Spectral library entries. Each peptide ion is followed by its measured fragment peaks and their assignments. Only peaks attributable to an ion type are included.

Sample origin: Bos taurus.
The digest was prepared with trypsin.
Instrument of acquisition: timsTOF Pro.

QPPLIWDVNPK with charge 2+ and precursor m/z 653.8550
1081.599: 100 (y9)
758.375: 92 (y6)
871.460: 62 (y7)
419.227: 23 (b4-NH3)
572.309: 21 (y5)
931.493: 20 (b8-H2O)
589.836: 18 (y10++)
625.331: 10 (int. PLIWD)
457.271: 9 (y4)
440.249: 9 (y4-NH3)
984.546: 8 (y8)
966.523: 8 (y8-H2O)
306.141: 8 (b3-NH3)
415.199: 7 (int. IWD)
Estimated confidence: 99%

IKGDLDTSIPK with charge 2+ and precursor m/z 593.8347
945.496: 100 (y9)
537.291: 50 (y10++)
715.392: 28 (a7)
584.824: 27 (p-H2O++)
397.213: 23 (b4-NH3)
888.459: 22 (y8)
743.395: 20 (b7)
926.488: 19 (b9-NH3)
943.491: 19 (b9)
357.247: 18 (y3)
642.345: 17 (b6)
1073.583: 14 (y10)
830.414: 14 (b8)
813.414: 12 (b8-NH3)
915.502: 7 (a9)
Estimated confidence: 99%

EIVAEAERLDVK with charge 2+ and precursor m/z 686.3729
1129.611: 100 (y10)
1030.549: 97 (y9)
959.508: 83 (y8)
830.468: 69 (y7)
1126.566: 49 (b10)
246.180: 30 (y2)
330.130: 25 (int. EAE)
300.156: 24 (int. VAE)
215.137: 19 (a2)
1011.544: 17 (b9)
565.310: 14 (y10++)
Estimated confidence: 98%